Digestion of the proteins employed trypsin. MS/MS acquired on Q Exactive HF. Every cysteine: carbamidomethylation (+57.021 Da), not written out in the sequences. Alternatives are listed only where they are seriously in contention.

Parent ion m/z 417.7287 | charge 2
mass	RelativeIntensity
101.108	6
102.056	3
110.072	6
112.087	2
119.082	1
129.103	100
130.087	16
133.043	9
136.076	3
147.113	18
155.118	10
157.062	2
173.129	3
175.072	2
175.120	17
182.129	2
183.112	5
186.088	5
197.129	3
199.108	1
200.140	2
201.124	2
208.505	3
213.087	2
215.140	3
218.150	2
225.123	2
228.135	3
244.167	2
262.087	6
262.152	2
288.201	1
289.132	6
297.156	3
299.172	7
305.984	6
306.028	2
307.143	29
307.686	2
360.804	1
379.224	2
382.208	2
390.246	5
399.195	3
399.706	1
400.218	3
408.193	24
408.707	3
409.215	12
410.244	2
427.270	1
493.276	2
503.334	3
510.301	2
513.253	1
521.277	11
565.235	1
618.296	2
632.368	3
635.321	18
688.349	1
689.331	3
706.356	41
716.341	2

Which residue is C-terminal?
Lysine, K.

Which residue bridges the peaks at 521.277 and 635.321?
The peaks are 114.044 apart, matching asparagine (N) with residue mass 114.043.

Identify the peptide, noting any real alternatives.
KANLTCK
Chance of being right: 0.99

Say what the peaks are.
ion	m/z
a1	101.108
y1-H2O	129.103
y1-NH3	130.087
immonium C(cam)	133.043
y1	147.113
b2-H2O	182.129
b2-NH3	183.112
internal AN	186.088
internal LT-H2O	197.129
b2	200.140
internal LT	215.140
internal NL	228.135
internal TC	262.087
y2-H2O	289.132
b3-NH3	297.156
internal ANL	299.172
y2	307.143
internal ANLT	400.218
y3	408.193
precursor-NH3²⁺	409.215
b4-NH3	410.244
b4	427.270
b5-H2O	510.301
y4	521.277
y5-NH3	618.296
y5	635.321
b6	688.349
y6-NH3	689.331
y6	706.356

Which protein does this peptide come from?
Vesicle transport protein SEC20 (BNIP1, Q12981), residues 97 to 103.

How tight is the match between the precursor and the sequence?
With a calculated m/z of 417.7287, the error comes to -0.1 ppm.

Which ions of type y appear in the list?
y1, y2, y3, y4, y5 and y6.

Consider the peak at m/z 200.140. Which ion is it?
The peak at m/z 200.140 is the ion b2, which here means the first 2 residues (KA), charge 1+.